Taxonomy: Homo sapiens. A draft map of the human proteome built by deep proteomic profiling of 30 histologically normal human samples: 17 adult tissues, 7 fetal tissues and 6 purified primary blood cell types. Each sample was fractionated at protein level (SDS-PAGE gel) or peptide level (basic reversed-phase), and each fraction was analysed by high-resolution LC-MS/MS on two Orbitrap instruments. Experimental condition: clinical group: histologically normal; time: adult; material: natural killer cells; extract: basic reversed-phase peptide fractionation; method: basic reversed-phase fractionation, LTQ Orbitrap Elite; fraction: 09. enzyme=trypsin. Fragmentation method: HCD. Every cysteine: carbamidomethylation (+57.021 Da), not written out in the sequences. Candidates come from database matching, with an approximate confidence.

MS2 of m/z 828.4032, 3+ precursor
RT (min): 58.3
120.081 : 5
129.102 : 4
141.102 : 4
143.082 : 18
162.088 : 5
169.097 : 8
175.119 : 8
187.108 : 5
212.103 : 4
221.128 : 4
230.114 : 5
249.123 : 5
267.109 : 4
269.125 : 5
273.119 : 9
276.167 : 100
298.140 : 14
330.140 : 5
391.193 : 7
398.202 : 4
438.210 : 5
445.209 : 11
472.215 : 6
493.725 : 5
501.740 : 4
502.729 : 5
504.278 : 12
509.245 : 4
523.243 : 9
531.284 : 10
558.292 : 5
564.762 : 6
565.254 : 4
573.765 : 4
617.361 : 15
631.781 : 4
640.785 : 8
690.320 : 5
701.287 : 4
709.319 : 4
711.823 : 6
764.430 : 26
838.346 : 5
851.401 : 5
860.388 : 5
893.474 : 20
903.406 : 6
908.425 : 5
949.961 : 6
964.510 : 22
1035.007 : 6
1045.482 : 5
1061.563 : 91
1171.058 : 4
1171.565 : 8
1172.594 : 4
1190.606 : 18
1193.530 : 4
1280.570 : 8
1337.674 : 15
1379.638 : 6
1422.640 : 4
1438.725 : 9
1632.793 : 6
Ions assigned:
120.081  immonium F
141.102  int. PA-CO
143.082  b1
169.097  int. PA
175.119  y1
212.103  b2-H2O
221.128  int. TF-CO
230.114  b2
249.123  int. TF
267.109  int. HE
269.125  b3-H2O
273.119  int. SGQ
276.167  y2
298.140  int. EPA
330.140  int. SGQG
391.193  y3
445.209  int. FEPA
472.215  b5
504.278  y4
523.243  b10++
531.284  y9++
558.292  int. PAEFI
564.762  b11-H2O++
565.254  b11-NH3++
573.765  b11++
617.361  y5
711.823  b13++
764.430  y6
851.401  b8
860.388  b16++
893.474  y7
908.425  b9
949.961  y16++
964.510  y8
1035.007  y18++
1045.482  b10
1061.563  y9
1171.058  y21++
1171.565  y21++ iso1
1172.594  y10-H2O
1190.606  y10
1337.674  y11
1422.640  b13
1438.725  y12
1632.793  y14
Putative peptide: [Carbamyl]-VSGQGLHEGHTFEPAEFIIDTR
Reliability: 0.99
PTMs: carbamylation on the N-terminus
Chemical formula: C109H163N31O36
Calculated mass: 2482.1877 Da
Error: +0.0 ppm
Intensity explained: 85%
Bonds covered: 19 of 21
Protein match: Filamin-A (FLNA, P21333)
Residues whose order the peaks leave open: G3-Q4, H7-E8